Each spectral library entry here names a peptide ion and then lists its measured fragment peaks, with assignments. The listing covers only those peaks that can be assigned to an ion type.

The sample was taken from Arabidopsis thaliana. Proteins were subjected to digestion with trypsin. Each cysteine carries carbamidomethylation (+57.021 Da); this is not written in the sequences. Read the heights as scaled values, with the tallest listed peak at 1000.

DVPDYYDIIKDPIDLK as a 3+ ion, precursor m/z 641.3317
1. 147.11	123 "y1"
2. 185.09	79 "int PD-CO"
3. 187.11	1000 "a2"
4. 213.09	228 "int PD"
5. 215.10	165 "b2"
6. 242.19	68 "y2-H2O"
7. 251.10	40 "int DY-CO"
8. 260.20	377 "y2"
9. 279.10	65 "int DY"
10. 326.17	106 "int DPI"
11. 375.22	76 "y3"
12. 376.15	163 "int PDY"
13. 414.75	38 "y7(2+)"
14. 439.25	38 "int PIDL"
15. 441.20	58 "int DPID"
16. 442.16	60 "int DYY"
17. 488.31	22 "y4"
18. 527.83	28 "y9(2+)"
19. 539.21	57 "int PDYY"
20. 557.19	47 "int DYYD"
21. 569.97	715 "y14(3+)"
22. 585.36	512 "y5"
23. 654.24	331 "int PDYYD"
24. 666.87	69 "y11(2+)"
25. 682.38	99 "y6-H2O"
26. 700.39	197 "y6"
27. 748.40	204 "y12(2+)"
28. 767.32	164 "int PDYYDI"
29. 805.92	210 "y13(2+)"
30. 806.42	229 "y13(2+) 13C"
31. 828.48	222 "y7"
32. 854.44	500 "y14(2+)"
33. 941.56	146 "y8"
34. 1054.65	63 "y9"
35. 1169.67	78 "y10"
36. 1332.74	36 "y11"
Assignment confidence: secure, 99%

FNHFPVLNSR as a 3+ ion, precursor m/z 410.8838
1. 158.09	67 "y1-NH3"
2. 175.12	302 "y1"
3. 200.14	81 "int LN-CO"
4. 202.08	54 "int NS"
5. 228.13	44 "int LN"
6. 245.12	84 "y2-NH3"
7. 252.11	86 "int NH"
8. 257.14	62 "int HF-CO"
9. 262.15	173 "y2"
10. 285.14	99 "int HF"
11. 322.15	56 "b5(2+)"
12. 358.19	64 "y3-H2O"
13. 359.17	120 "y3-NH3"
14. 376.19	653 "y3"
15. 381.17	106 "b3-H2O"
16. 382.15	72 "b3-NH3"
17. 399.17	569 "b3"
18. 489.28	1000 "y4"
19. 496.23	149 "int NHFP"
20. 518.25	95 "a4"
21. 529.22	72 "b4-NH3"
22. 546.25	316 "b4"
23. 588.34	159 "y5"
24. 685.40	127 "y6"
25. 742.37	63 "b6"
Assignment confidence: secure, 99%

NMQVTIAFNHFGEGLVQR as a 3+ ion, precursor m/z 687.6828
1. 158.09	168 "y1-NH3"
2. 175.12	1000 "y1"
3. 185.16	406 "int LV-CO"
4. 187.14	183 "int TI-CO"
5. 200.14	257 "int QV-CO"
6. 201.12	292 "int VT"
7. 213.16	279 "int LV"
8. 215.14	201 "int TI"
9. 218.10	647 "a2"
10. 228.13	287 "int QV"
11. 246.09	231 "b2"
12. 374.15	536 "b3"
13. 473.22	197 "b4"
14. 572.35	309 "y5"
15. 578.80	190 "y10(2+)"
16. 652.33	449 "b11(2+)"
17. 679.34	248 "y12-NH3(2+)"
18. 744.39	533 "y13(2+)"
19. 758.42	785 "y7"
20. 786.40	225 "y14-NH3(2+)"
21. 794.91	861 "y14(2+)"
22. 844.45	802 "y15(2+)"
23. 899.97	538 "y16-NH3(2+)"
24. 905.48	820 "y8"
25. 908.47	483 "y16(2+)"
26. 1042.53	474 "y9"
27. 1156.59	503 "y10"
28. 1303.65	439 "y11"
29. 1374.67	280 "y12"
Assignment confidence: secure, 99%

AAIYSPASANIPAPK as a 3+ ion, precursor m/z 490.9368
1. 147.11	55 "y1"
2. 159.08	49 "int AS"
3. 169.10	139 "int PA"
4. 185.09	51 "int SP"
5. 186.09	52 "int AN"
6. 223.11	63 "int YS-CO"
7. 226.15	68 "y2-H2O"
8. 238.12	70 "int SPA-H2O"
9. 244.16	746 "y2"
10. 249.16	121 "int IY-CO"
11. 251.10	55 "int YS"
12. 256.13	101 "int SPA"
13. 256.17	114 "b3"
14. 273.12	63 "int SAN"
15. 277.15	72 "int IY"
16. 315.20	97 "y3"
17. 325.19	58 "int NIP"
18. 364.19	49 "int IYS"
19. 412.25	1000 "y4"
20. 441.21	113 "int PASAN"
21. 474.27	117 "y10-H2O(2+)"
22. 478.26	67 "a5"
23. 483.27	248 "y10(2+)"
24. 506.26	153 "b5"
25. 525.34	158 "y5"
26. 603.32	68 "b6"
27. 639.38	275 "y6"
28. 710.42	191 "y7"
29. 780.43	131 "y8-NH3"
30. 797.45	361 "y8"
31. 868.48	97 "y9"
Assignment confidence: secure, 99%